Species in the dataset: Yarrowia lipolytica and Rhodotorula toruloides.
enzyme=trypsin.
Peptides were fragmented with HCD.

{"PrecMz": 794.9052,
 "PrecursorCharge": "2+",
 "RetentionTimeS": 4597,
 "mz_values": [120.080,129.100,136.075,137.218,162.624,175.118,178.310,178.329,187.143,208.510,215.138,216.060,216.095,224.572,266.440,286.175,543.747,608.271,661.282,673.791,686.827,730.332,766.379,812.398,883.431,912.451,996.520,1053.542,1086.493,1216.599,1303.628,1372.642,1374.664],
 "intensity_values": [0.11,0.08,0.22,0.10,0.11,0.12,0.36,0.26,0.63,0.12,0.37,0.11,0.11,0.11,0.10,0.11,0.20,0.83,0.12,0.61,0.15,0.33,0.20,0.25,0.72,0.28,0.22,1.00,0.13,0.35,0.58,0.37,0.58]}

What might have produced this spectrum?
#1 TLASYGIAEYMTIR (99%)

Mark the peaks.
136.075 imm Y | 175.118 y1 | 187.143 a2 | 215.138 b2 | 286.175 b3 | 812.398 y6 | 883.431 y7 | 996.520 y8 | 1053.542 y9 | 1216.599 y10 | 1303.628 y11 | 1374.664 y12

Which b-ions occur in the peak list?
b2 and b3.